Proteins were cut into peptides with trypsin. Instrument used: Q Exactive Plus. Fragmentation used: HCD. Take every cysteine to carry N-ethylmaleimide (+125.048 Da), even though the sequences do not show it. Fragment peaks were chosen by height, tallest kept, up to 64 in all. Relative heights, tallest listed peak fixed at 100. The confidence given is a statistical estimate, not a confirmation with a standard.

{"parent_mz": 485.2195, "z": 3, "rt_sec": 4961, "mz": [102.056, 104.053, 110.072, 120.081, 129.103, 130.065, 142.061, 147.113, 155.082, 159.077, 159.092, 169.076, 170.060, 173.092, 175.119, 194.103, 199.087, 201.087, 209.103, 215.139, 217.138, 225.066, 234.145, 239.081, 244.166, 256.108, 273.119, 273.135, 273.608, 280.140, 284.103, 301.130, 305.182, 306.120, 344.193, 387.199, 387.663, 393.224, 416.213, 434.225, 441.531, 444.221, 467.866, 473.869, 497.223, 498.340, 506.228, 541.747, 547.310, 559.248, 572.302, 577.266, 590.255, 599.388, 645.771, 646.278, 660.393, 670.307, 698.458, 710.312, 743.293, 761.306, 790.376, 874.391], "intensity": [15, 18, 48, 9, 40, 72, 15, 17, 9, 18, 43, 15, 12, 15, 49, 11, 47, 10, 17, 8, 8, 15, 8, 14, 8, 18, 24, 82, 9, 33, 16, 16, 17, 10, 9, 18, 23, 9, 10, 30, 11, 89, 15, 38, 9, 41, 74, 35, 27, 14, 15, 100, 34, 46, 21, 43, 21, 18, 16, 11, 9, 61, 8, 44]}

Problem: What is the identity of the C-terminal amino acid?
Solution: Residue: arginine (R).

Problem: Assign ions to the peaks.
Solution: 110.07: imm H, 155.08: internal-GP, 159.09: imm W, 175.12: y1+, 194.10: y3++, 209.10: internal-AH, 273.12: y2-NH3+, 273.14: a2+, 280.14: internal-AAH, 284.10: b2-NH3+, 301.13: b2+, 387.20: y3+, 393.22: internal-AAHL, 444.22: y4+, 497.22: y9-H2O++, 506.23: y9++, 541.75: y10++, 559.25: y5+, 577.27: y11++, 646.28: y6+, 670.31: y12++, 743.29: y7-H2O+, 761.31: y7+, 874.39: y8+

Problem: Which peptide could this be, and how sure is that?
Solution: NWAAHLDSDGPDR
Confidence in the match: 99%

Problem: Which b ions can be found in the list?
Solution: b2.